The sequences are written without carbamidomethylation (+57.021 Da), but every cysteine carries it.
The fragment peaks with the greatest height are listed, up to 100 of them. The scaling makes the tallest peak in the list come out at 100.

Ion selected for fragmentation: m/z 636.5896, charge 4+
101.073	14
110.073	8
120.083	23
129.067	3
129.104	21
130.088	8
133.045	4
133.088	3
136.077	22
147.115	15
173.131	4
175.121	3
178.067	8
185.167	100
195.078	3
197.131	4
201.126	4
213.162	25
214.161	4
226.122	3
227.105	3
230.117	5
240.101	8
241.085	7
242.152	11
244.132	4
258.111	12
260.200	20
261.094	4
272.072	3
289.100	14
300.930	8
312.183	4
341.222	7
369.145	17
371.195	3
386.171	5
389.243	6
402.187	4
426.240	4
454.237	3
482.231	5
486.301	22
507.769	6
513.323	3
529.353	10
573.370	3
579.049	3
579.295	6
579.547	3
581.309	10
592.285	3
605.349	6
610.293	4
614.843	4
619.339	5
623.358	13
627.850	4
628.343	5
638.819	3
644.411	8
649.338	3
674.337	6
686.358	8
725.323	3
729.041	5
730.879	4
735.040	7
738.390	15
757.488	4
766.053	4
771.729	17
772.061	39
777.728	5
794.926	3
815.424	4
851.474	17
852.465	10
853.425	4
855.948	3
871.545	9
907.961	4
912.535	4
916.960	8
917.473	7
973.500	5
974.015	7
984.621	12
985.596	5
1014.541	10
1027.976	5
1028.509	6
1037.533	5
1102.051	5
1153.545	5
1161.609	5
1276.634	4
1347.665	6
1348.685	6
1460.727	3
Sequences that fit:
  VIQEQIEDKIADFYLDHPEIK (confidence 99%)
Mods: none | Explained intensity: 60% | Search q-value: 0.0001 | Protein match: ATP-dependent Clp protease ATP-binding subunit (RAK27_07460, A0AAW9K242)
Fragment assignments: {"imm(Q)": 101.073, "imm(H)": 110.073, "imm(F)": 120.083, "y1-H2O": 129.104, "y1-NH3": 130.088, "imm(Y)": 136.077, "y1": 147.115, "a2": 185.167, "b2": 213.162, "PE internal": 227.105, "QE-CO internal": 230.117, "QE-H2O internal": 240.101, "IQ internal": 242.152, "DK internal": 244.132, "QE internal": 258.111, "y2": 260.200, "y5²⁺": 312.183, "b3": 341.222, "IQE internal": 371.195, "QEQ internal": 386.171, "y3": 389.243, "y7²⁺": 426.240, "y4": 486.301, "y8²⁺": 507.769, "y9²⁺": 581.309, "y5-H2O": 605.349, "y5": 623.358, "y10²⁺": 638.819, "y16³⁺": 649.338, "y11²⁺": 674.337, "y12²⁺": 730.879, "y18³⁺": 735.040, "y6": 738.390, "y19³⁺": 777.728, "y13²⁺": 794.926, "y20³⁺": 815.424, "y7": 851.474, "y15-H2O²⁺": 907.961, "y15²⁺": 916.960, "y16²⁺": 973.500, "y8": 1014.541, "y17²⁺": 1037.533, "y18²⁺": 1102.051, "y9": 1161.609, "y10": 1276.634, "y11": 1347.665, "y12": 1460.727}

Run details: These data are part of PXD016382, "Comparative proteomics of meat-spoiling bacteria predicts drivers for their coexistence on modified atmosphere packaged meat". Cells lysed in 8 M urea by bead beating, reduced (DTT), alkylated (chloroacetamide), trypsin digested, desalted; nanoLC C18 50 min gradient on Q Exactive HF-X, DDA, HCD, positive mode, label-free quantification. Experimental condition: material: bacterial cells; medium: meat simulation medium; time: exponential growth phase. The enzyme used for digestion was trypsin. Fragmentation by HCD; spectra measured on Q Exactive HF-X.